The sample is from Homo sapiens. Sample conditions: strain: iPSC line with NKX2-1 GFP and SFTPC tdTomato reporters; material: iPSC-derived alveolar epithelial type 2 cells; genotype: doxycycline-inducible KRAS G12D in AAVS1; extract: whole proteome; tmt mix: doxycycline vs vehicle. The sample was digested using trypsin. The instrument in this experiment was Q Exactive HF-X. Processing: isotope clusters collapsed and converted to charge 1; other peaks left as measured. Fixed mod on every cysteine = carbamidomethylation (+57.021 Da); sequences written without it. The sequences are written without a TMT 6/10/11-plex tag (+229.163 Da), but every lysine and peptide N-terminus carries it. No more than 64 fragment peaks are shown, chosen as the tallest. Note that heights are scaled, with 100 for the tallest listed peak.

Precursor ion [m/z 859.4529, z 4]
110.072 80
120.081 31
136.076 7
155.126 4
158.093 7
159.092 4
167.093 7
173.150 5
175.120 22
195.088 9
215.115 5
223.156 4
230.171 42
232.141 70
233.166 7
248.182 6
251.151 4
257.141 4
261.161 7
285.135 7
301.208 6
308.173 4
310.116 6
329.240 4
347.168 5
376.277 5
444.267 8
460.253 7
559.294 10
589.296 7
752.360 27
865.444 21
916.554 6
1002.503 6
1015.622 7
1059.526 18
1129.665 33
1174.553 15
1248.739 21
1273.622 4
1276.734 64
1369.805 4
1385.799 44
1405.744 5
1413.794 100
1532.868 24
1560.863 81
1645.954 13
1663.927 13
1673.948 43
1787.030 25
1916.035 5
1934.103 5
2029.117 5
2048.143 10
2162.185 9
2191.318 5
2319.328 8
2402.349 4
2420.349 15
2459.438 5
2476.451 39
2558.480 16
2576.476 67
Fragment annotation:
110.072	imm. H
120.081	imm. F
136.076	imm. Y
158.093	y1-NH3
167.093	int. GH-CO
175.120	y1
195.088	int. GH
215.115	y2-NH3
223.156	int. HL-CO
230.171	intact tag
232.141	y2
233.166	int. FI-CO
251.151	int. HL
257.141	int. FH-CO
261.161	int. FI
285.135	int. FH
308.173	int. GHL
310.116	int. DGH
329.240	b1
347.168	y3
444.267	b2
460.253	y4
559.294	b3
589.296	y5
752.360	y6
865.444	y7
916.554	b4
1002.503	y8
1015.622	b5
1059.526	y9
1129.665	b6
1174.553	y10
1248.739	a7
1273.622	y11
1276.734	b7
1385.799	a8
1413.794	b8
1532.868	a9
1560.863	b9
1645.954	a10
1673.948	b10
1787.030	b11
1934.103	b12
2048.143	b13
2162.185	b14
Interpretation: VDDKVNFHFILFNNVDGHLYELDGR, probability 99%
Mods: only the fixed ones
Molecular formula: C152[13C]8H238N38[15N]2O44
Calculated mass: 3433.7825 Da
Bond coverage: 24 of 24
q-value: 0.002
Protein: Ubiquitin carboxyl-terminal hydrolase isozyme L1 (UCHL1, P09936)
Protein positions: 154-178
Protein's organism: Homo sapiens
Measured neutral mass: 3433.782 Da